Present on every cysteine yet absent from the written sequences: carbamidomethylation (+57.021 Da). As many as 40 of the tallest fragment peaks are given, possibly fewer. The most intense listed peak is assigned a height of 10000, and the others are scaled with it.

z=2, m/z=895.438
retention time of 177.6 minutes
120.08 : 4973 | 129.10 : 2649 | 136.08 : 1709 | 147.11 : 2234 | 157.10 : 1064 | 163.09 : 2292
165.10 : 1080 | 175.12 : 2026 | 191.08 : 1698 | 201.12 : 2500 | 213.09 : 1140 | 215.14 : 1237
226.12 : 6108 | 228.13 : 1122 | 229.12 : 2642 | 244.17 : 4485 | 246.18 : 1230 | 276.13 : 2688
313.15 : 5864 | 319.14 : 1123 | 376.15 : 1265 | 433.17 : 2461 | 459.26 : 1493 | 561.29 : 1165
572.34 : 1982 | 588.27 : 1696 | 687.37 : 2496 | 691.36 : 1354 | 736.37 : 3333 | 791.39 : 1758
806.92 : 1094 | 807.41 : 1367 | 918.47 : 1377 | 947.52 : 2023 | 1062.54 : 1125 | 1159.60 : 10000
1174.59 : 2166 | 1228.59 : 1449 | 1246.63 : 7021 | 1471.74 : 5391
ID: [Carbamyl]-FQPQSPDFLDITNPK
ID confidence: almost certain, 99%
Share of listed intensity explained: 76%
Bond coverage: 11 of 14
From protein: Ubiquitin recognition factor in ER-associated degradation protein 1 (UFD1, Q92890)
Residues: 125-139
Neutral mass: 1788.861 Da
Residues the ladder does not order: P3-Q4, F8-L9, T12-N13
Labelled peaks: y1 147.11, y2 244.17, y4 459.26, y5 572.34, y6 687.37, y8 947.52, y9 1062.54, y10 1159.60, y11 1246.63, y13 1471.74, y13^2 736.37, b1 191.08, b2 319.14, y1-H2O 129.10, y14-H2O^2 791.39, a1 163.09, LD-CO internal 201.12, PD internal 213.09, IT internal 215.14, QP internal 226.12, LD internal 229.12, PQS internal 313.15, PDFLD internal 588.27, imm. F 120.08

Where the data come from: Sample source (organism): Homo sapiens. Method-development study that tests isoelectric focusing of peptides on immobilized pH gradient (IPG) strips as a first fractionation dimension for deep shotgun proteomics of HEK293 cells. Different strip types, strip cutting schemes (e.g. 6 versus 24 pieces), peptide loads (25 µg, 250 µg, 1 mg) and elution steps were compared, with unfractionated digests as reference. Experimental condition: run type: fraction series; strain: HEK293; material: cells; dose: 250 µg peptide; fraction: 01. Digested with trypsin. Peptide fragmentation: HCD.